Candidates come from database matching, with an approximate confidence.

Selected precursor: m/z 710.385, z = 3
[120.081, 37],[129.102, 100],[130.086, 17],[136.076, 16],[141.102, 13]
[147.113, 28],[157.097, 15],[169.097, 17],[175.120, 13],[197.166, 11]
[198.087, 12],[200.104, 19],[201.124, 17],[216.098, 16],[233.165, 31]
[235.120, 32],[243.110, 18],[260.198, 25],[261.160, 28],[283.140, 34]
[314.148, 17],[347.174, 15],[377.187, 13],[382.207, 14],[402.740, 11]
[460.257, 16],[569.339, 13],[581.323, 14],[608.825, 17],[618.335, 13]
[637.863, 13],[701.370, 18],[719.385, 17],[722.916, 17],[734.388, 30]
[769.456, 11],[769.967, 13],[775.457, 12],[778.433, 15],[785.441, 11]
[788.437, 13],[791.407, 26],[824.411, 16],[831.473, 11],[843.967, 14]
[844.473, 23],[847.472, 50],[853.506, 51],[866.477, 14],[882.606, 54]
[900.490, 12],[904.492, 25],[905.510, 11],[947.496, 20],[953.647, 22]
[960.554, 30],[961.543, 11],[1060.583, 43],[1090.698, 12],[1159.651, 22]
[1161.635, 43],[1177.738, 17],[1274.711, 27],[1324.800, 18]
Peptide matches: {"GGTNINQAVLTGVEMLLKDR": "99%"}
Chemical formula: C90H157N27O30S; Monoisotopic mass: 2128.1310 Da; Share of listed intensity explained: 21%; Bonds covered: 9 of 19
Fragment matches:
175.120  y1
198.087  b3-H2O
216.098  b3
581.323  y10 2+
637.863  y11 2+
722.916  y13 2+
775.457  y6
778.433  y14-NH3 2+
843.967  y15 2+
844.473  y15 2+ M+1
904.492  y7
1060.583  y9
1161.635  y10
1274.711  y11
Likely co-fragmented peptide: IFAQIISVC[+57.0215]VAAK [z=2] - y1 147.113, b2 261.160, b4 460.257, y7 734.388, y8 847.472, y9 960.554, y11 1159.651

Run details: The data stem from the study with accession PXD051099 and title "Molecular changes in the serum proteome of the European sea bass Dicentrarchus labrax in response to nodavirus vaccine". The sample was sourced from Dicentrarchus labrax. Sample details: material: blood serum. Enzymatic digestion was performed using trypsin. MS used: Orbitrap Exploris 480.